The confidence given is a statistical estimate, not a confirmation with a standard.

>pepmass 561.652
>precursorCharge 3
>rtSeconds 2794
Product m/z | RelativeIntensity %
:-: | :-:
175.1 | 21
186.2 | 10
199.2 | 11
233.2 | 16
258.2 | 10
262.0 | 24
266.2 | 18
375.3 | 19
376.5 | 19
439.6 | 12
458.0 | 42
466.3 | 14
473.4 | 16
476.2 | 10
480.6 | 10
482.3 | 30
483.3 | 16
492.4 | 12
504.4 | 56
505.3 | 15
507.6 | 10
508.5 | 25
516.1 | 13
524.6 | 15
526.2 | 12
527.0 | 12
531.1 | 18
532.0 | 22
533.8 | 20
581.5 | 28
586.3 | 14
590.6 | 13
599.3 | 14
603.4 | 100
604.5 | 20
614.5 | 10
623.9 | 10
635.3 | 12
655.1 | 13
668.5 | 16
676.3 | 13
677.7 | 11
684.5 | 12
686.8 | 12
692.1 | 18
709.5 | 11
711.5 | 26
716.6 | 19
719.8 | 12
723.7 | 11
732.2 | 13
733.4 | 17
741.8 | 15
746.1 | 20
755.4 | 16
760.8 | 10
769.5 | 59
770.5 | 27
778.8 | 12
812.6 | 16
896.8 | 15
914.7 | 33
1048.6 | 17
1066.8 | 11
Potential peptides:
  (cam)-KAPQVSTPTLVEISR [tentative, 55%]
  K(cam)APQVSTPTLVEISR [doubtful, 35%]
Same sequence; the site is what is uncertain.
Observed mass: 1681.934 Da
Peaks accounted for, assuming the first: y1 = 175.1, b1 = 186.2, y3 = 375.3, b7-H2O++ = 376.5, y8++ = 458.0, b4 = 482.3, y4 = 504.4, y4 iso1 = 505.3, y9++ = 508.5, b5 = 581.5, b11++ = 590.6, y5 = 603.4, y5 iso1 = 604.5, b12++ = 655.1, b6 = 668.5, b13++ = 711.5, y6 = 716.6, b7 = 769.5, b7 iso1 = 770.5, y8 = 914.7

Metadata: Sampled organism(s): Ovis aries. Conditions of this sample: strain: Ile-de-France; material: granulosa cells from preovulatory follicles; fraction: gel band 4. The digesting enzyme was trypsin. The instrument used was LTQ Orbitrap Velos. Low-resolution MS/MS; allow 0.5 m/z on fragment masses.